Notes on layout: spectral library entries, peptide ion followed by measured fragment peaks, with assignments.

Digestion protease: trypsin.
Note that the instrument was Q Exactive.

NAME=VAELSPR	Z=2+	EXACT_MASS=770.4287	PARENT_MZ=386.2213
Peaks
	55.055 <3>
	57.071 <12>
	70.066 <9> <P immonium>
	70.308 <6>
	71.087 <19>
	72.082 <100> <V immonium>
	84.082 <11>
	85.102 <9>
	86.073 <3>
	86.097 <11> <L/I immonium>
	87.080 <6>
	102.056 <4> <E immonium>
	105.035 <2>
	112.088 <3> <R-NH3 immonium>
	120.082 <2>
	129.103 <10>
	143.119 <37> <a2>
	147.114 <2>
	170.097 <9>
	171.114 <28> <b2>
	173.093 <3> <internal-AE-CO>
	175.120 <9> <y1>
	197.014 <5>
	201.089 <4> <internal-AE>
	226.046 <4>
	241.977 <2>
	255.148 <5> <y2-NH3>
	272.173 <8> <y2>
	283.160 <2>
	288.205 <2>
	300.158 <4> <b3>
	327.080 <2>
	356.147 <2>
	359.206 <11> <y3>
	377.711 <6> <precursor-NH3 2+>
	417.251 <3>
	472.291 <20> <y4>
	583.324 <4> <y5-H2O>
	601.334 <31> <y5>
	672.371 <26> <y6>
Confidence: 99%

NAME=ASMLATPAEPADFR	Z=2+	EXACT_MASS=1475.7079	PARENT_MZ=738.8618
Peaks
	104.054 <20> <M immonium>
	169.098 <8> <internal-PA>
	173.093 <4> <internal-AT>
	175.121 <7> <y1>
	201.089 <7> <internal-AE>
	210.026 <13>
	217.138 <4>
	219.081 <3> <internal-SM>
	272.107 <29> <b3-H2O>
	290.118 <14> <b3>
	322.189 <39> <y2>
	375.204 <4>
	385.191 <5> <b4-H2O>
	403.203 <10> <b4>
	444.191 <3>
	446.245 <2>
	451.727 <3> <y8 2+>
	456.228 <4> <b5-H2O>
	468.230 <4>
	486.240 <5>
	528.760 <4> <y10-H2O 2+>
	557.285 <6> <b6-H2O>
	575.285 <2> <b6>
	602.811 <5>
	605.308 <20> <y5>
	729.856 <4> <precursor-H2O 2+>
	734.345 <5> <y6>
	793.402 <7>
	794.410 <11>
	805.385 <6> <y7>
	902.441 <100> <y8>
	922.436 <4>
	959.453 <5>
	1003.491 <36> <y9>
	1036.523 <4>
	1056.511 <8> <y10-H2O>
	1074.523 <30> <y10>
	1107.559 <4>
	1187.591 <4> <y11>
	1204.614 <5>
Confidence: 99%

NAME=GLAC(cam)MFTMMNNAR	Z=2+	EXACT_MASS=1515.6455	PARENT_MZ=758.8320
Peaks
	120.082 <8> <F immonium>
	129.103 <8>
	133.044 <9> <C(cam) immonium>
	136.077 <5>
	143.119 <9> <a2>
	149.046 <7>
	167.056 <28>
	169.134 <3>
	171.113 <15> <b2>
	175.120 <4> <y1>
	178.054 <4>
	210.027 <21>
	221.086 <3>
	225.045 <13>
	226.044 <3>
	232.077 <10>
	239.095 <25>
	242.151 <3> <b3>
	267.118 <3>
	281.051 <4>
	299.063 <100>
	341.020 <3>
	344.979 <8>
	355.070 <27>
	359.030 <61>
	362.152 <2>
	415.038 <28>
	429.091 <15>
	474.245 <4> <y4>
	503.109 <4>
	605.285 <8> <y5>
	736.330 <19> <y6>
	773.504 <3>
	837.378 <25> <y7>
	947.517 <3>
	984.443 <32> <y8>
	1115.488 <22> <y9>
	1116.474 <3>
	1275.492 <7>
	1346.531 <4>
Confidence: 99%

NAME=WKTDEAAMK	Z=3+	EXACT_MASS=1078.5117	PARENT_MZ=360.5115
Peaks
	84.046 <11> <E-H2O immonium>
	84.082 <68> <K-NH3 immonium>
	85.012 <9>
	85.102 <10>
	86.097 <100>
	92.017 <15>
	102.056 <19> <E immonium>
	104.054 <30> <M immonium>
	110.072 <14>
	120.081 <12>
	129.103 <58> <y1-H2O>
	130.087 <28> <y1-NH3>
	132.082 <36>
	145.051 <10>
	147.114 <54> <y1>
	157.134 <29>
	159.078 <12>
	159.093 <22> <W immonium>
	163.076 <19>
	169.135 <13>
	170.061 <77>
	175.120 <22>
	185.130 <24>
	197.013 <15>
	207.994 <11>
	210.026 <21>
	236.008 <15>
	246.158 <12>
	252.498 <27>
	273.497 <43>
	274.495 <14>
	278.155 <25> <y2>
	278.443 <15>
	281.961 <11>
	349.192 <23> <y3>
	420.229 <16> <y4>
	436.232 <13>
	535.302 <29>
	606.338 <31>
	765.348 <11> <y7>
Confidence: 99%

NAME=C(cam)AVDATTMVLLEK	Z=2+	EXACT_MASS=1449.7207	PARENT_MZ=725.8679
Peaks
	113.072 <5>
	129.103 <12> <y1-H2O>
	133.044 <21> <a1>
	141.067 <19>
	143.119 <9> <internal-AV-CO>
	147.114 <10> <y1>
	171.114 <10> <internal-AV>
	175.120 <8>
	176.021 <5>
	187.055 <5>
	187.145 <30>
	204.081 <83> <a2>
	210.027 <55>
	215.141 <14>
	232.076 <100> <b2>
	258.147 <14> <y2-H2O>
	276.158 <9> <y2>
	277.967 <5>
	303.150 <11> <a3>
	331.145 <41> <b3>
	389.243 <13> <y3>
	446.174 <10> <b4>
	502.327 <17> <y4>
	601.393 <8> <y5>
	619.282 <16>
	630.356 <5>
	777.420 <10>
	833.475 <12> <y7>
	892.455 <13>
	934.534 <23> <y8>
	949.435 <18>
	1005.580 <16> <y9>
	1006.566 <5>
	1062.510 <8> <b10>
	1120.596 <42> <y10>
	1135.532 <13>
	1219.676 <36> <y11>
	1220.651 <9>
	1236.581 <15>
	1280.578 <5>
Confidence: 99%